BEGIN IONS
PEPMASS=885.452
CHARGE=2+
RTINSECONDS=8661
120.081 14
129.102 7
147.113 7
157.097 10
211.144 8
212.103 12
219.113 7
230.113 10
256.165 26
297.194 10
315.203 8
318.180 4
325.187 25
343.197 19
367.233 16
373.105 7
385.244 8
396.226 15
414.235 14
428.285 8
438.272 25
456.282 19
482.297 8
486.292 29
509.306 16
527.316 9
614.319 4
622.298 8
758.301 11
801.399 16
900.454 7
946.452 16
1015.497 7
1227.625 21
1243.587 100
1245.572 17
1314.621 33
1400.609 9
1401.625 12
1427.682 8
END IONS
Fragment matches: 129.102 y1-H2O, 147.113 y1, 157.097 VG internal, 211.144 PL internal, 212.103 b3-H2O, 230.113 b3, 315.203 a4, 325.187 b4-H2O, 343.197 b4, 385.244 ASLL internal, 428.285 a5, 438.272 b5-H2O, 456.282 b5, 486.292 y4, 509.306 b6-H2O, 527.316 b6, 622.298 y11^2+, 801.399 y7, 900.454 y8, 1015.497 y9, 1243.587 y11, 1314.621 y12
Candidate sequences:
1. AASLLAPMDVGEEPLEK (99%)
Elemental formula: C77H128N18O27S
Theoretical neutral mass: 1768.8917 Da
Bonds covered: 9 of 16
Source protein: Ectonucleotide pyrophosphatase/phosphodiesterase family member 1 (ENPP1, P22413)
Location: 46-62
Protein's organism: Homo sapiens
Precursor neutral mass: 1768.889 Da

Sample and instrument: Sample organism: Homo sapiens. Conditions of this sample: method: Q Exactive, LC-MS/MS. The peptide ions were fragmented by HCD.